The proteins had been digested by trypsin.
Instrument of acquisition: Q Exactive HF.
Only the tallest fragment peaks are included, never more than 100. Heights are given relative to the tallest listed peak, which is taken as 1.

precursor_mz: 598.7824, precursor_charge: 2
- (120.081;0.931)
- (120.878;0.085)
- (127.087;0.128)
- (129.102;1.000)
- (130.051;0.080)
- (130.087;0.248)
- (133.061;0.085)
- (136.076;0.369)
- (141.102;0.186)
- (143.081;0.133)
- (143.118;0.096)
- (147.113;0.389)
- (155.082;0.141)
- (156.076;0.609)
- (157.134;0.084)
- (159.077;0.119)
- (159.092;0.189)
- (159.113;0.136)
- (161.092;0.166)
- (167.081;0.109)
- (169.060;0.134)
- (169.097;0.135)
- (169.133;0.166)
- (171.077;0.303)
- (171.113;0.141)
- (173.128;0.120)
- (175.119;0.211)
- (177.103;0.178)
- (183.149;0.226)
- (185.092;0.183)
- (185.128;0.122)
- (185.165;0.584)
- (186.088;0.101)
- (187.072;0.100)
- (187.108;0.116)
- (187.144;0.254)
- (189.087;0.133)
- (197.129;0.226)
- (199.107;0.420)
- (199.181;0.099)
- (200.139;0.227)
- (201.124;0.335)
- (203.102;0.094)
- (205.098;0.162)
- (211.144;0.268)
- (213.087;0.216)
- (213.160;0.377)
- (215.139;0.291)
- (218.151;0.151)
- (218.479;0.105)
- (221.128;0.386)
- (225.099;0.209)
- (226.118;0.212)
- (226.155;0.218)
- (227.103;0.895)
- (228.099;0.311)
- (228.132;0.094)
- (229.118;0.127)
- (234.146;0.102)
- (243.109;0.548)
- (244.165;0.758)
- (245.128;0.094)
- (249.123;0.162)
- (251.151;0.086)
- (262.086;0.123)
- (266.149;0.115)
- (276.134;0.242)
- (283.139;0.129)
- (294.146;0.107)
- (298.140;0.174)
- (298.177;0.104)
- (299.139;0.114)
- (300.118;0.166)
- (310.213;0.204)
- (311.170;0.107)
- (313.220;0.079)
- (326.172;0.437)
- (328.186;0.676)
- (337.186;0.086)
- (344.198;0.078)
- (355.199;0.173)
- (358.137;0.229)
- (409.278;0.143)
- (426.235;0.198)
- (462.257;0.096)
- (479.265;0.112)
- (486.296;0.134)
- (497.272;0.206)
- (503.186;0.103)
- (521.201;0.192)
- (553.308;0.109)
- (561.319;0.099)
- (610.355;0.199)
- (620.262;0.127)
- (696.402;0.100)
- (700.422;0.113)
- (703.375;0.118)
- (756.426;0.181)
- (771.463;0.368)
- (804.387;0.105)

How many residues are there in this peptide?
Peptide length = 11 residues.

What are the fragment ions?
156.076: y1; 243.109: y2; 358.137: y3; 521.201: y4; 620.262: y5; 804.387: y7; 189.087: b2; 225.099: y2-H2O; 503.186: y4-H2O; 171.077: b2-H2O; 228.099: b3-H2O; 161.092: a2; 120.081: imm. F; 136.076: imm. Y

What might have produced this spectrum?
{"STGFALVYDSH": "very strong"}

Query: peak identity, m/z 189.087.
m/z 189.087 represents b2, namely the first 2 residues (ST), charge 1+.

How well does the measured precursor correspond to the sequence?
Error -0.6 ppm vs. calculated m/z 598.7828.

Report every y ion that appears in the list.
y1, y2, y3, y4, y5 and y7.